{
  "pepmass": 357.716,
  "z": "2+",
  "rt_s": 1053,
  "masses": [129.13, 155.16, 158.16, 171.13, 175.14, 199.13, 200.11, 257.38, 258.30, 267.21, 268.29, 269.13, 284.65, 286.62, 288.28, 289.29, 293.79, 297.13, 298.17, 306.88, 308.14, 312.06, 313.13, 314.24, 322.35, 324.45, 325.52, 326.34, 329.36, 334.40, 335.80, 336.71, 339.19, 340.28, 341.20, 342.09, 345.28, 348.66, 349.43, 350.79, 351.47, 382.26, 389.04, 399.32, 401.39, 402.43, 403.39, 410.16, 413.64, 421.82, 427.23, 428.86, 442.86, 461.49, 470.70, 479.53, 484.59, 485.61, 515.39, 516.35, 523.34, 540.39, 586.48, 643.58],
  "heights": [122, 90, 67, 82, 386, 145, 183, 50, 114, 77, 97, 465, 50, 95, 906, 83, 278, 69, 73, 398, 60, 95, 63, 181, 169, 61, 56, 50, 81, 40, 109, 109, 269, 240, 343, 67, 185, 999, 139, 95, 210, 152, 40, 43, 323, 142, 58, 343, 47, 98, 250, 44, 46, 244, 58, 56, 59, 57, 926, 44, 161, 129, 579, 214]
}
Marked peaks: 175.14 is y1 +R, 288.28 is y2 +L, 401.39 is y3 +I, 515.39 is y4 +N, 258.30 is y4 2+, 586.48 is y5 +A, 293.79 is y5 2+, 643.58 is y6 +G, 322.35 is y6 2+, 129.13 is b2 +AG, 200.11 is b3 +A, 314.24 is b4 +N, 427.23 is b5 +I, 540.39 is b6 +L, 158.16 is y1-NH3, 297.13 is b4-NH3, 523.34 is b6-NH3, 399.32 is a5, 348.66 is precursor-H2O 2+, 516.35 is y4 iso1
Rank 1: AGANILR, probability 99%
Calculated mass: 713.4184 Da
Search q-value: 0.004

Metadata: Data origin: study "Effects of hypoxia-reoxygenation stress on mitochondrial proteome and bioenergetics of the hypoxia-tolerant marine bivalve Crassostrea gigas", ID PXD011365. Material from Magallana gigas was analysed. Conditions of this sample: material: gill mitochondria. Digestion of the proteins employed trypsin. Ion dissociation was performed by CID. Fragment tolerance: 0.5 m/z.